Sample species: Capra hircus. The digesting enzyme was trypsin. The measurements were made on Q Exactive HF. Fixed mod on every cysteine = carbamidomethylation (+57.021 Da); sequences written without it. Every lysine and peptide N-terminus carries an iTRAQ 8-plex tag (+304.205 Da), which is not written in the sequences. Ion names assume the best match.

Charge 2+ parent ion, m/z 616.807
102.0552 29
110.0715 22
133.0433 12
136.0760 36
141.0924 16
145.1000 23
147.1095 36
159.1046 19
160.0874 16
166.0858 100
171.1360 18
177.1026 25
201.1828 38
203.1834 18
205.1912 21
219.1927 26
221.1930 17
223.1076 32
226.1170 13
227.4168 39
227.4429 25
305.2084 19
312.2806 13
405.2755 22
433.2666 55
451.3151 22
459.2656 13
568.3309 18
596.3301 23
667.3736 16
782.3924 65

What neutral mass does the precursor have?
1231.599 Da, where the mass equals 2 times (m/z − 1.00728).

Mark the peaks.
166.0858 y1 +F; 223.1076 y2 +G; 433.2666 b1 +Q; 596.3301 b2 +Y; 667.3736 b3 +A; 782.3924 b4 +D; 405.2755 a1; 568.3309 a2; 102.0552 Imm-E; 136.0760 Imm-Y; 305.2084 tag ion

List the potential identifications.
QYADVEGF
Est. probability: 0.99

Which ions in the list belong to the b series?
b1, b2, b3 and b4.